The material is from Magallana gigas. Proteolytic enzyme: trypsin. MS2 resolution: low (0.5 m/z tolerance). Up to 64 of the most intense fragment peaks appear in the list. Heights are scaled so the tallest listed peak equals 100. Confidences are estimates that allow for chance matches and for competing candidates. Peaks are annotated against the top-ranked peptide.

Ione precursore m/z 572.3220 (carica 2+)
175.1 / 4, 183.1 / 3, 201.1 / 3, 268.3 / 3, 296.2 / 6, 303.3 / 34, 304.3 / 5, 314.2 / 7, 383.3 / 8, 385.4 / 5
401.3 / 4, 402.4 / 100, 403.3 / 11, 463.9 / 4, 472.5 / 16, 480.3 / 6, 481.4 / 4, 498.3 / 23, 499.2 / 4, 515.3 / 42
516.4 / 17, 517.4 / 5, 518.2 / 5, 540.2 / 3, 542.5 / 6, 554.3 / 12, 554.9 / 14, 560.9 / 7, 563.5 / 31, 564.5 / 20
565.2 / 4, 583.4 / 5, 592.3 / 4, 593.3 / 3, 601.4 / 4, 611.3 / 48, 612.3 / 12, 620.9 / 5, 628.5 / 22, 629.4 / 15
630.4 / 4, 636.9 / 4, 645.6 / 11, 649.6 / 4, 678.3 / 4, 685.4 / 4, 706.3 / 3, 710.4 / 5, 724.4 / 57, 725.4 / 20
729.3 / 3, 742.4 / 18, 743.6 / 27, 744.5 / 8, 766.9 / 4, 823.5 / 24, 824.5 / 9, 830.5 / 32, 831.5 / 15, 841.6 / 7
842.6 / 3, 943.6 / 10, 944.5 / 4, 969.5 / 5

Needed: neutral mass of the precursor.
A neutral mass of 1142.629 Da follows from (m/z − 1.00728) × 2.

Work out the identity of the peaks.
175.1 y1, 303.3 y2, 402.4 y3, 515.3 y4, 628.5 y5, 743.6 y6, 830.5 y7, 943.6 y8, 472.5 y8++, 201.1 b2, 314.2 b3, 401.3 b4, 742.4 b7, 841.6 b8, 969.5 b9, 183.1 b2-H2O, 296.2 b3-H2O, 383.3 b4-H2O, 498.3 b5-H2O, 724.4 b7-H2O, 823.5 b8-H2O, 563.5 prec-H2O++, 403.3 y3 M+1, 499.2 b5-H2O M+1, 725.4 b7-H2O M+1, 744.5 y6 M+1, 824.5 b8-H2O M+1, 831.5 y7 M+1, 842.6 b8 M+1, 944.5 y8 M+1

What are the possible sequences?
#1 EALSDLIVQR: 99%

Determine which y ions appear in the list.
y1, y2, y3, y4, y5, y6, y7 and y8.

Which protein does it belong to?
NADH dehydrogenase [ubiquinone] 1 alpha subcomplex subunit 9, mitochondrial (A0A8W8N6W0), residues 333 to 342 (other genes whose proteins hold it: 5).

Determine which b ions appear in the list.
b2, b3, b4, b7, b8 and b9.